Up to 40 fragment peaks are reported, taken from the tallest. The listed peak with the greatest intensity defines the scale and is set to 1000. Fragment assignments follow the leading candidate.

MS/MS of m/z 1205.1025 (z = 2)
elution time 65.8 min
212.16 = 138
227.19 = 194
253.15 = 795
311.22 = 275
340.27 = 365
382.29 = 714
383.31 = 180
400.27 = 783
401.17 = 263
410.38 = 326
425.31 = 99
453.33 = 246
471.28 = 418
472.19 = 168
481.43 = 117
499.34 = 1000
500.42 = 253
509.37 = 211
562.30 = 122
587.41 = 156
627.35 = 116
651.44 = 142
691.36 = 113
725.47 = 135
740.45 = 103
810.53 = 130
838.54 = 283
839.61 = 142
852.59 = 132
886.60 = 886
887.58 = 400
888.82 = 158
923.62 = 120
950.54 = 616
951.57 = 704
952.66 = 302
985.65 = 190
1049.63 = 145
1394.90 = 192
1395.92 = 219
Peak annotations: [(651.44, "y5"), (950.54, "y8"), (1049.63, "y9"), (253.15, "b2"), (400.27, "b3"), (499.34, "b4"), (725.47, "b6"), (838.54, "b7"), (951.57, "b8"), (382.29, "b3-H2O"), (481.43, "b4-H2O"), (471.28, "a4"), (810.53, "a7"), (923.62, "a8"), (383.31, "b3-H2O+i"), (401.17, "b3+i"), (500.42, "b4+i"), (839.61, "b7+i"), (952.66, "b8+i")]
Shortlist: {"HDFVPELIPNVVVPSDM(ox)DELK": "good"}
Monoisotopic mass: 2408.1934 Da; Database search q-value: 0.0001; Observed mass: 2408.190 Da

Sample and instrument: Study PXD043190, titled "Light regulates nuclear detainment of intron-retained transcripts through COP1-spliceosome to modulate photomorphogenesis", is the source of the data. Sample organism: Arabidopsis thaliana. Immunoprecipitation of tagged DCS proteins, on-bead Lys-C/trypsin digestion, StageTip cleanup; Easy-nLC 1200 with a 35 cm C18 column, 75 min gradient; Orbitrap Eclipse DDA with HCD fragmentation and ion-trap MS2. The sample: genotype: DCS4 overexpression (Flag tag); treatment: immunoprecipitation bait DCS4 (Flag tag). Proteins were digested with trypsin. Fragmentation = HCD. Low-resolution MS/MS; allow 0.5 m/z on fragment masses.